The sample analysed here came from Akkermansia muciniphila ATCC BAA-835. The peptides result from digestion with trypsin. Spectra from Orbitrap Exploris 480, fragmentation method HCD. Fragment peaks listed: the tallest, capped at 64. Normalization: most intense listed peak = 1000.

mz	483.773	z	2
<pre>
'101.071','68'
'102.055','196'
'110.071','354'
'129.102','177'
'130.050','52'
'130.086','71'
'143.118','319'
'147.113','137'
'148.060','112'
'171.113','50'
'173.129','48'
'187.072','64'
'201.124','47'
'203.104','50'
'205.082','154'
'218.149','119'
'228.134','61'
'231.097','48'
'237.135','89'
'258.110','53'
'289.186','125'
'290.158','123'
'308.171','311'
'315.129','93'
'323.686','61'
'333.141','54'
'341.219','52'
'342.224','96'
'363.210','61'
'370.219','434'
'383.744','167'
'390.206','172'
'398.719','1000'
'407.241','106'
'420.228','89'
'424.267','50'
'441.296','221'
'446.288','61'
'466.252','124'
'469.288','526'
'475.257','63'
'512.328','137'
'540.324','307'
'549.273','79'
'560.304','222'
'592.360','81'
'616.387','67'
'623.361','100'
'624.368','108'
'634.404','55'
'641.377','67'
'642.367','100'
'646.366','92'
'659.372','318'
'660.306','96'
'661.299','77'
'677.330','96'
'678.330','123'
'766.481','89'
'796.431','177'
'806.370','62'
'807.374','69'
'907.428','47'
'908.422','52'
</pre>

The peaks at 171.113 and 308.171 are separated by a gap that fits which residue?
Measured gap 137.058 versus residue mass 137.059: a match to histidine (H).

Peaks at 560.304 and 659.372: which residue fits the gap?
The separation is 99.068, consistent with valine (V) at residue mass 99.068.

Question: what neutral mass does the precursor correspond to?
965.531 Da; that is (m/z − 1.00728) times 2.

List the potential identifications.
  GIHVKVQGE: secure, 99%

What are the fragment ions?
101.071 imm Q; 102.055 imm E; 110.071 imm H; 130.050 y1-H2O; 143.118 a2; 148.060 y1; 171.113 b2; 187.072 y2-H2O; 205.082 y2; 228.134 int(VQ); 237.135 int(HV); 290.158 b3-H2O; 308.171 b3; 315.129 y3-H2O; 333.141 y3; 390.206 y7-NH3++; 398.719 y7++; 407.241 b4; 475.257 parent-NH3++; 560.304 y5; 616.387 b6-H2O; 634.404 b6; 659.372 y6; 796.431 y7
Likely also present: RAAAVATEQEMAAK/3 at m/z 482.92, with 147.113 y1; 218.149 y2; 289.186 y3; 370.219 b4; 420.228 y4; 469.288 b5; 540.324 b6; 549.273 y5; 641.377 b7; 677.330 y6; 806.370 y7